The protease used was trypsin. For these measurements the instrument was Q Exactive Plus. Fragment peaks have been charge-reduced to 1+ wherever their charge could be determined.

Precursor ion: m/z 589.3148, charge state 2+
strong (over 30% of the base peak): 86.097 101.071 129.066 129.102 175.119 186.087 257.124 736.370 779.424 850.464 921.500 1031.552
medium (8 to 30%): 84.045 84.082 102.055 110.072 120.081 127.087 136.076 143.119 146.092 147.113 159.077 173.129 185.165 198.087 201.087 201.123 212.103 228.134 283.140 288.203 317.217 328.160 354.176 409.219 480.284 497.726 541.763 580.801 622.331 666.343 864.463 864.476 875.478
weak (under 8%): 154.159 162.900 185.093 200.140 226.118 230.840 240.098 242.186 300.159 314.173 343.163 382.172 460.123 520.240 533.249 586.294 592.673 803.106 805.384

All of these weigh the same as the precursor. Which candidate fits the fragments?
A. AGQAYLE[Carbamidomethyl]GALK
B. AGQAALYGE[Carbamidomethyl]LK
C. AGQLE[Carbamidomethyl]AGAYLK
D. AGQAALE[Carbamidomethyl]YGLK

Answer D: AGQAALE[Carbamidomethyl]YGLK. b and y ions with a match: 6 for A, 8 for B, 4 for C and 10 for D.

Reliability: highly likely
Peaks accounted for: immonium Q-NH3 = 84.045; immonium K-NH3 = 84.082; immonium L/I = 86.097; a2 = 101.071; b2 = 129.066; y1-H2O = 129.102; immonium Y = 136.076; y1 = 147.113; internal GQ = 186.087; b3-NH3 = 240.098; y2-H2O = 242.186; b3 = 257.124; y3 = 317.217; b4 = 328.160; b5-NH3 = 382.172; y4 = 480.284; internal LE[Carbamidomethyl]YG = 520.240; p-NH3^2 = 580.801; y5 = 666.343; y6 = 779.424; y7 = 850.464; y8 = 921.500; y9-H2O = 1031.552